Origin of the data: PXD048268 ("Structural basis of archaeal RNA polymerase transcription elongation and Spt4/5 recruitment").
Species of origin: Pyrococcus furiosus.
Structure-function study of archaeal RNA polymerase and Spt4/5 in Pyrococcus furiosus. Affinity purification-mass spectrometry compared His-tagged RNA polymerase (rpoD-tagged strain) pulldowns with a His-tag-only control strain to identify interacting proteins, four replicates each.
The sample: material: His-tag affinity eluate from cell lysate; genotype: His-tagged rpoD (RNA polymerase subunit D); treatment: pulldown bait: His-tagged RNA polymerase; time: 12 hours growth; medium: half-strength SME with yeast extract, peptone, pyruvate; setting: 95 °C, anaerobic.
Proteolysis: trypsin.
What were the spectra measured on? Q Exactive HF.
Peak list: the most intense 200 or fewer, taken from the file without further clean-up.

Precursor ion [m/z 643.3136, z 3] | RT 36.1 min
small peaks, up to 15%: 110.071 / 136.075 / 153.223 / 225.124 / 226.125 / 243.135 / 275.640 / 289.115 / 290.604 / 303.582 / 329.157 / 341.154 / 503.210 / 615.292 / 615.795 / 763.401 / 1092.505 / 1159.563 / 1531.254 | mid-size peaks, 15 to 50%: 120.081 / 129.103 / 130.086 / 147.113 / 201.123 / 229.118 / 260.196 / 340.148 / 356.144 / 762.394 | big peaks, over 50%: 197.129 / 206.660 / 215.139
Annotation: immonium H 110.071 | immonium F 120.081 | y1-H2O 129.103 | y1-NH3 130.086 | y1 147.113 | int ID-CO 201.123 | a2 215.139 | b2-H2O 225.124 | int ID 229.118 | b2 243.135 | y2 260.196 | b3-H2O 340.148 | b3-H2O iso1 341.154 | int PEE 356.144 | int PEEF 503.210 | y10++ 615.292 | y10++ iso1 615.795 | y6 762.394 | y6 iso1 763.401 | y9 1092.505
Best hit: EIDLVEHSENPEEFIK
Posterior probability: 90%
Alternatives: none close
Formula: C85H130N20O31
Calculated monoisotopic mass: 1926.9211 Da
Error: -1.1 ppm
Protein: Probable transcription termination protein NusA (nusA, Q8U0M7)
Location: 66-81
Organism: Pyrococcus furiosus